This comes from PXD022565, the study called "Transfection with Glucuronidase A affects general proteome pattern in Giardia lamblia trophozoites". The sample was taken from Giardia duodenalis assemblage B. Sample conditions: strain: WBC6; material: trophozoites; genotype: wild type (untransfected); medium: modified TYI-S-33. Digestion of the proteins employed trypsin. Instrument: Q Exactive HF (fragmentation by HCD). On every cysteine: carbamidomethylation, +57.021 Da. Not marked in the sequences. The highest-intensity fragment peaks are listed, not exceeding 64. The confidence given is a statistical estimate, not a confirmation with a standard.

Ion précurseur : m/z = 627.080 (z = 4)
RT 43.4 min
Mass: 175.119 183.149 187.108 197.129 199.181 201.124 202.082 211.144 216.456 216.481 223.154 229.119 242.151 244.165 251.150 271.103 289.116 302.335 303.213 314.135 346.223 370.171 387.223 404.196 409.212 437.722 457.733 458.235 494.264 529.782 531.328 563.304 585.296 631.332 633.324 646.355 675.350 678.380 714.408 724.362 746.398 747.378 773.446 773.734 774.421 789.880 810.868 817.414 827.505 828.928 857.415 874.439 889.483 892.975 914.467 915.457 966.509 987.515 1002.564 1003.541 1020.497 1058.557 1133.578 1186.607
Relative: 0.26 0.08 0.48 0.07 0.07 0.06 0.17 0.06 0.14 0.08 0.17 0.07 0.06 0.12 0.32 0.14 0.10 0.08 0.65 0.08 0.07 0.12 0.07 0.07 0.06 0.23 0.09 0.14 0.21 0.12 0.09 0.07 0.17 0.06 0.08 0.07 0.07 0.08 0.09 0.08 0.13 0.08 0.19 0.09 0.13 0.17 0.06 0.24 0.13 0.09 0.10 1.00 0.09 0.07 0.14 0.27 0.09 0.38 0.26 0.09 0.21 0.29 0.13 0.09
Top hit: SVSNSVFKLDEIQALGGNDLDKR
Assignment confidence: 99%
Chemical formula: C107H177N31O38 | Monoisotopic mass: 2504.2871 Da | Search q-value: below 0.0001 | Order not shown by the fragments: S1-V2, S3-V6, L9-I12, G17-N18, L20-D21
Assignments: y(1) = 175.119, y(2) = 303.213, y(4) = 531.328, y(5) = 646.355, y(7) = 817.414, y(7)(2+) = 409.212, y(8) = 874.439, y(8)(2+) = 437.722, y(9) = 987.515, y(9)(2+) = 494.264, y(10) = 1058.557, y(10)(2+) = 529.782, y(11) = 1186.607, y(15)(2+) = 828.928, y(16)(2+) = 892.975, y(17)(2+) = 966.509, y(21)(3+) = 773.734, b(2) = 187.108, y(8)-17 = 857.415, y(11)-17(2+) = 585.296, b(4)-18 = 370.171, int LD-28 = 201.124, int SN = 202.082, int LD = 229.119, int IQ = 242.151, int SNS-18 = 271.103, int SNS = 289.116